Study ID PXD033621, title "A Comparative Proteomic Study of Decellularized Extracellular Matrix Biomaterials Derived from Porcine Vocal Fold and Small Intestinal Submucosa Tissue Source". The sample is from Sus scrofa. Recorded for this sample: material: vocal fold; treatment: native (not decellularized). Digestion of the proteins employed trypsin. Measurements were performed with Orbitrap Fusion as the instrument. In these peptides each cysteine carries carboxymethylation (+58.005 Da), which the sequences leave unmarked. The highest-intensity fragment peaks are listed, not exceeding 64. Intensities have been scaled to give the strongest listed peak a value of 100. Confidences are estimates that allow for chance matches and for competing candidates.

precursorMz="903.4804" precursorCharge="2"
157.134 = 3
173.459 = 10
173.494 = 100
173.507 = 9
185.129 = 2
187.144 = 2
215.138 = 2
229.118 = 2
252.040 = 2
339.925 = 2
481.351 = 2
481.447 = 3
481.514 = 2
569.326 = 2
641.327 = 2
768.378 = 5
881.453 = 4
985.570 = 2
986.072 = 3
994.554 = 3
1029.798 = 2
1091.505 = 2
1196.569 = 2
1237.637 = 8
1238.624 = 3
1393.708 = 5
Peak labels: 768.378: y6, 881.453: y7 +L, 994.554: y8 +L, 1237.637: y10 +DQ, 1393.708: y12 +GV, 185.129: b2 +AL, 569.326: b6, 157.134: a2
Sequence: ALVEGVDQLLTDYEIK
Est. probability: 0.90
Lower-ranked matches: nothing close
Chemical formula: C81H132N18O28
Mass error: +0.2 ppm
Intensity explained: 17%
Neutral mass: 1804.946 Da